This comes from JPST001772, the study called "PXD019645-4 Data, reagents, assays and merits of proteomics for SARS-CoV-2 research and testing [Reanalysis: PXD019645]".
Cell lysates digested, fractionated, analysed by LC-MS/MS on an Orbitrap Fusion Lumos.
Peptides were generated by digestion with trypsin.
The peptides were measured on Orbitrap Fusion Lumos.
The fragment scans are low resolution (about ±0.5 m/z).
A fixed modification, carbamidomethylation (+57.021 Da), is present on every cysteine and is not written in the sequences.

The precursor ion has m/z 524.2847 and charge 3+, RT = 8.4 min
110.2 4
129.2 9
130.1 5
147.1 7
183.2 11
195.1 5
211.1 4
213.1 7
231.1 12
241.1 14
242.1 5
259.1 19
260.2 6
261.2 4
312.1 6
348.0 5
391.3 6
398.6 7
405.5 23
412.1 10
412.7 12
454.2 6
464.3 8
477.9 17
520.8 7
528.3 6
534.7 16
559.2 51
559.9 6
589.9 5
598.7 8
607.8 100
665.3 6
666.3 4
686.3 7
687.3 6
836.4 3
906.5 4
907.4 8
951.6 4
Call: EEVPPILQHHMLK
Confidence: confident
Other contenders: none in contention
Mods: none | Precursor error: -0.9 ppm | Intensity explained: 55% | Bond coverage: 6 of 12 | Measured neutral mass: 1569.832 Da
Peak assignments: [(607.8, "y10^2+"), (559.2, "y9^2+"), (405.5, "y10^3+"), (259.1, "b2"), (241.1, "b2-H2O"), (231.1, "a2"), (129.2, "y1-H2O"), (147.1, "y1"), (528.3, "y4"), (391.3, "y3"), (110.2, "imm H")]